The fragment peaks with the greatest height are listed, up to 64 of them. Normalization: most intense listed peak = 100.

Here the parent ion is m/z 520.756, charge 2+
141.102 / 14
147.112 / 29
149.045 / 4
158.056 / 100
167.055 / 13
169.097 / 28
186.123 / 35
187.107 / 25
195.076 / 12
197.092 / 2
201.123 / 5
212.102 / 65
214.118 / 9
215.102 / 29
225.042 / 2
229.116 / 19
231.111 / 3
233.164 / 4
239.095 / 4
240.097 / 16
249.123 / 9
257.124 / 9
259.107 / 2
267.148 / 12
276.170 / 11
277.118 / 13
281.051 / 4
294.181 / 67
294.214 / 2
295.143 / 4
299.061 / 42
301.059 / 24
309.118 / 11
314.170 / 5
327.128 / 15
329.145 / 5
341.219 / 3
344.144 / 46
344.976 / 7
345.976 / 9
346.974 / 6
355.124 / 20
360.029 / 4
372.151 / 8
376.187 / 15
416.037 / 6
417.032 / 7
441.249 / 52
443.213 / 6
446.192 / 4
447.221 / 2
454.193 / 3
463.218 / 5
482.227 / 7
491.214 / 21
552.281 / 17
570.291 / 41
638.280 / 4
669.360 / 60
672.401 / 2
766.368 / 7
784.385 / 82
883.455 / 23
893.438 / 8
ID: [Carbamyl]-NVDVEFFK - likely
Observed mass: 1039.497 Da
Fragment ions:
* 147.112 = y1
* 158.056 = b1
* 187.107 = int(VD-CO)
* 201.123 = int(VE-CO)
* 215.102 = int(VD)
* 229.116 = int(VE)
* 240.097 = b2-NH3
* 249.123 = int(EF-CO)
* 257.124 = b2
* 259.107 = int(EF-H2O)
* 267.148 = int(FF-CO)
* 276.170 = y2-H2O
* 277.118 = int(EF)
* 294.181 = y2
* 295.143 = int(FF)
* 314.170 = int(VDV)
* 344.144 = int(DVE)
* 355.124 = b3-NH3
* 372.151 = b3
* 376.187 = int(VEF)
* 441.249 = y3
* 443.213 = int(VDVE)
* 454.193 = b4-NH3
* 491.214 = int(DVEF)
* 552.281 = y4-H2O
* 570.291 = y4
* 669.360 = y5
* 766.368 = y6-H2O
* 784.385 = y6
* 883.455 = y7

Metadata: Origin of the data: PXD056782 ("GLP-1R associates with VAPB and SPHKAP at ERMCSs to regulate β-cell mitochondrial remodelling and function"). Source species: Rattus norvegicus. Digest: trypsin. Fragmentation by HCD; spectra measured on Q Exactive.